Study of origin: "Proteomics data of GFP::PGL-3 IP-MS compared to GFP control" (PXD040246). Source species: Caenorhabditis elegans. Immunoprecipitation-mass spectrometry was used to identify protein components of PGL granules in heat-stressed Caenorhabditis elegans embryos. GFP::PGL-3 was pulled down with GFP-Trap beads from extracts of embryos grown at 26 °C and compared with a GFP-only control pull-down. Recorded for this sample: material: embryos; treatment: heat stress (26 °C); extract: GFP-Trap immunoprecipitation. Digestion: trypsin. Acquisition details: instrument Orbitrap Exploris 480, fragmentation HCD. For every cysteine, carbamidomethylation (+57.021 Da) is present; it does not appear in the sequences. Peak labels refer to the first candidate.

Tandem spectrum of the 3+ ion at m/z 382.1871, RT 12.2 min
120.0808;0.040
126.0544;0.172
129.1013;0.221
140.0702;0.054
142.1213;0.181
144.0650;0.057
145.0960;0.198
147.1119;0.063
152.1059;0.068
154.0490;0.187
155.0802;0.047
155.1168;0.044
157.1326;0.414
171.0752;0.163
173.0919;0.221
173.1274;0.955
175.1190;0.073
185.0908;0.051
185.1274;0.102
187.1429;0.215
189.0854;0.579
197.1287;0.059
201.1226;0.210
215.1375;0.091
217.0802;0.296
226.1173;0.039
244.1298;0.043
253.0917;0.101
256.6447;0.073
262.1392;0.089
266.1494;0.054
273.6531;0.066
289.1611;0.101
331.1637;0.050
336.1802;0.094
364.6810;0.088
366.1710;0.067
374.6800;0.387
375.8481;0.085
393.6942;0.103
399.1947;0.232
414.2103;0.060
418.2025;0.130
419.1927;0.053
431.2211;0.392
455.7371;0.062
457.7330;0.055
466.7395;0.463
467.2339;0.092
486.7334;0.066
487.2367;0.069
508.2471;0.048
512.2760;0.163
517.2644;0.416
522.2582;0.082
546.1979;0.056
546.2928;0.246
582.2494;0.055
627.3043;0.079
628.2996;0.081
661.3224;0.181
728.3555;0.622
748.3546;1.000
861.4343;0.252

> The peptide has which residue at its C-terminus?
Lysine [K].

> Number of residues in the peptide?
10 residues long.

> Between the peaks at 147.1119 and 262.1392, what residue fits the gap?
Peak-to-peak difference 115.0273; matches aspartate (D), residue mass 115.0269.

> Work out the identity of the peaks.
147.1119  y(1) +K
262.1392  y(2) +D
399.1947  y(3) +H
512.2760  y(4) +I
256.6447  y(4)^2
627.3043  y(5) +D
728.3555  y(6) +T
364.6810  y(6)^2
414.2103  y(7)^2 +V
217.0802  b(2) +SE
129.1013  y(1)-H2O
244.1298  y(2)-H2O
455.7371  y(8)-H2O^2
189.0854  a(2)

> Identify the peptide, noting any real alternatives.
SETVTDIHDK (99%)

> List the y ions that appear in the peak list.
y1, y2, y3, y4, y5, y6 and y7.